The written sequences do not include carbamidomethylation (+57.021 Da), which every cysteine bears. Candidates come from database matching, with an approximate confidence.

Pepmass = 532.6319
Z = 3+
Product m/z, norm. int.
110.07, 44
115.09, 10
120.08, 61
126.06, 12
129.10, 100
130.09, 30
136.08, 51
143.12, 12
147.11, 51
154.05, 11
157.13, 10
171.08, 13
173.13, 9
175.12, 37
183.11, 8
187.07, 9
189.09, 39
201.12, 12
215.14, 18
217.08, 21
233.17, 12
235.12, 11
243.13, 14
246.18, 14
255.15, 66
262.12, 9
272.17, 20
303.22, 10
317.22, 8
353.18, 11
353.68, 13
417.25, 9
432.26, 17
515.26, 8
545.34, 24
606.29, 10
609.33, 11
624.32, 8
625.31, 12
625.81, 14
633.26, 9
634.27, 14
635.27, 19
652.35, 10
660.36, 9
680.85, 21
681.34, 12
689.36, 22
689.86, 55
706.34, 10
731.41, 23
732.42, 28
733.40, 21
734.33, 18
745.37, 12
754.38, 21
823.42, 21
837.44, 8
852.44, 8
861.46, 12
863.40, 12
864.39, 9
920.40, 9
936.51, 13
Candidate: GIHQSTIDLKNELK 60%; alternatively something else 40%
Observed mass: 1594.874 Da
Peak identities:
H immonium 110.07
y1-H2O 129.10
y1-NH3 130.09
a2 143.12
y1 147.11
b6-H2O 606.29
b6 624.32
b8 852.44

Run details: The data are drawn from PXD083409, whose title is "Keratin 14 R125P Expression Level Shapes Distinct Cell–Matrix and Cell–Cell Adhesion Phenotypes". The sample was sourced from Homo sapiens. Sample conditions: material: integrin adhesion complexes from keratinocytes; time: 72 h culture; extract: DTBP-crosslinked integrin adhesion complex isolation, in-gel trypsin digestion. Enzyme: trypsin. Spectra from Q Exactive HF.